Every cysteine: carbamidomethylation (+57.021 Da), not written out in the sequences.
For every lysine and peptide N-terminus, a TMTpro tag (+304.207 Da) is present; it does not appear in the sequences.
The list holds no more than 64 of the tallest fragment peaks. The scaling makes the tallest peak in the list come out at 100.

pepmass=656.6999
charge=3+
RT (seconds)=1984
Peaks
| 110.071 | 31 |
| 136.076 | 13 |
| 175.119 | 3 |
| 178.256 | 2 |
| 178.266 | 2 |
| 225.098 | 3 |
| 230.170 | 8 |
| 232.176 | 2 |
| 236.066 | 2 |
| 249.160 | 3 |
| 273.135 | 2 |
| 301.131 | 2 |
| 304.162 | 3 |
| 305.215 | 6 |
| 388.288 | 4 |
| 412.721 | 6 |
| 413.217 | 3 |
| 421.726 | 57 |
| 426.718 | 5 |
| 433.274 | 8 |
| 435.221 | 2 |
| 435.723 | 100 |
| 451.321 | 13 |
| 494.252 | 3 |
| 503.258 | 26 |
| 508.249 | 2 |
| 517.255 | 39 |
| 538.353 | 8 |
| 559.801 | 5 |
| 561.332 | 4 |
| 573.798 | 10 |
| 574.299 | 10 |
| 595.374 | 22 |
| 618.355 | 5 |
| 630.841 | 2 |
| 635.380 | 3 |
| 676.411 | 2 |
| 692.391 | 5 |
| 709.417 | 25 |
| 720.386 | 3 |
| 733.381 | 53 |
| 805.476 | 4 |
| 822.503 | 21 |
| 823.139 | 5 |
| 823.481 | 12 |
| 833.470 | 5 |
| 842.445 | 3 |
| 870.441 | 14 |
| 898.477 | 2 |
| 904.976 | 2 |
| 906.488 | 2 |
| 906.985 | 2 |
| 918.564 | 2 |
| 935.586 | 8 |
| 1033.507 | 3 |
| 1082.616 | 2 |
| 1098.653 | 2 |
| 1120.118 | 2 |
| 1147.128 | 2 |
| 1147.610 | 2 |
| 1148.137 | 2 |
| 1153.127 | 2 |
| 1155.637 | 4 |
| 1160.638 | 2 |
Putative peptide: QQGDHYILNGSK
Chance of being right: 99%
Other candidates: none found
Monoisotopic mass: 1967.0722 Da | Mass error: +2.9 ppm | Explained intensity: 69% | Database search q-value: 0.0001 | Source protein: Isobutyryl-CoA dehydrogenase, mitochondrial (Acad8, Q9D7B6) | Location: 176-187 | Neutral mass: 1967.078 Da | Residues the ladder does not order: none
Assigned peaks:
451.321 → y1
538.353 → y2
595.374 → y3
709.417 → y4
822.503 → y5
935.586 → y6
1098.653 → y7
433.274 → b1
561.332 → b2
618.355 → b3
733.381 → b4
870.441 → b5
435.723 → b5++
1033.507 → b6
517.255 → b6++
573.798 → b7++
692.391 → y4-NH3
805.476 → y5-NH3
918.564 → y6-NH3
426.718 → b5-H2O++
508.249 → b6-H2O++
842.445 → a5
273.135 → int. HY-CO
301.131 → int. HY
110.071 → H immonium
136.076 → Y immonium
305.215 → cleaved tag
574.299 → b7++ isotope

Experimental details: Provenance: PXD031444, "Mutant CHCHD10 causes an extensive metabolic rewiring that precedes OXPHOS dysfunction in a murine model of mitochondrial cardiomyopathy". The sample originates from Mus musculus. The study asks how mutant CHCHD10 drives metabolic rewiring and the mitochondrial integrated stress response in the heart before bioenergetic failure. Heart tissue from CHCHD10 knock-in mutant mice and wild-type controls was profiled by proteomics. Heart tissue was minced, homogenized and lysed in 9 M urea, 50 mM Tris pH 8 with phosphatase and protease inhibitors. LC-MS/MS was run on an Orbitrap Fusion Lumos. Experimental condition: material: heart. The protein sample was treated with trypsin for digestion. Instrument: Orbitrap Fusion Lumos (fragmentation by HCD).